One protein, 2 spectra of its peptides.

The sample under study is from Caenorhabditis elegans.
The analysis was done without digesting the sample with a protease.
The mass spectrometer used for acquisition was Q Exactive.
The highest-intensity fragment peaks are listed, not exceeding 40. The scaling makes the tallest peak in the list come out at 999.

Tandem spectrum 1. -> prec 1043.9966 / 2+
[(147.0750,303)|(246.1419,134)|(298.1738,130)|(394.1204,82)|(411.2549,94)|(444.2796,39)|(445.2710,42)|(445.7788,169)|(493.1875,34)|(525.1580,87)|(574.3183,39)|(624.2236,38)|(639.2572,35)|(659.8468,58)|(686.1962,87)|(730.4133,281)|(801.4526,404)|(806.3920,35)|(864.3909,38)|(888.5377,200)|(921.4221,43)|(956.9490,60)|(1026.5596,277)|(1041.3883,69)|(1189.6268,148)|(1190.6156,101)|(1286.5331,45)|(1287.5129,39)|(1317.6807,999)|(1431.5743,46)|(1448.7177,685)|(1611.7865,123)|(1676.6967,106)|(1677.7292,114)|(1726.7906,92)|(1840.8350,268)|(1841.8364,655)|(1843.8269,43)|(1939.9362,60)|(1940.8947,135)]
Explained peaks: y1 +Q at 147.08, y2 +V at 246.14, y5 +YDD at 639.26, y10 at 1286.53, y13 +YRA at 1676.70, b3 +SPL at 298.17, b4 +L at 411.25, b5 +Y at 574.32, b6 +R at 730.41, b7 +A at 801.45, b9 +PQ at 1026.56, b10 +Y at 1189.63, b11 +Q at 1317.68, b12 +M at 1448.72, b13 +Y at 1611.79, b13(2+) at 806.39, b14 +D at 1726.79, b15 +D at 1841.84, b15(2+) at 921.42, b16 +V at 1940.89, YDD internal at 394.12, YDDV internal at 493.19, MYDD internal at 525.16
Best hit: SPLLYRAPQYQMYDDVQ (firm)

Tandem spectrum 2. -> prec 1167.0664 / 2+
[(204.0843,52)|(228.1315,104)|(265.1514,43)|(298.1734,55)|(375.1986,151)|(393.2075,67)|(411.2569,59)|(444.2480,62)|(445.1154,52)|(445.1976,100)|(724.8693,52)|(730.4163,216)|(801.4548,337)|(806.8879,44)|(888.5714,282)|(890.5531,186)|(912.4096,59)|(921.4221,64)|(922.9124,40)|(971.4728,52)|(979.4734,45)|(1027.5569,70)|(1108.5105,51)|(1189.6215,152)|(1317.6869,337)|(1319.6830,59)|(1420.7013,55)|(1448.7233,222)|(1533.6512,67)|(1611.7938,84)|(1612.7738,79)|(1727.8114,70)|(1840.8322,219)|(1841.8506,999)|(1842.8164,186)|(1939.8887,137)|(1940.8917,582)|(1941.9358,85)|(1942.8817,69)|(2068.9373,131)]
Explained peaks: y2 +FV at 265.15, y3 +Q at 393.21, b3 +SPL at 298.17, b4 +L at 411.26, b6 +YR at 730.42, b7 +A at 801.45, b10 +PQY at 1189.62, b11 +Q at 1317.69, b12 +M at 1448.72, b12(2+) at 724.87, b13 +Y at 1611.79, b15 +DD at 1841.85, b15(2+) at 921.42, b16 +V at 1940.89, b17 +Q at 2068.94, b18(2+) +F at 1108.51, y3-18 at 375.20, b15-18(2+) at 912.41, VQ internal at 228.13
Best hit: SPLLYRAPQYQMYDDVQFV (firm)

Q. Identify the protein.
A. Pigment dispersing factor homolog pdf-1 (pdf-1, G8JYC6).

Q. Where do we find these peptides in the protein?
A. SPLLYRAPQYQMYDDVQ (22-38), SPLLYRAPQYQMYDDVQFV (22-40).

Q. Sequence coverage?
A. The peptides include 19 of the 88 residues of the protein (22%).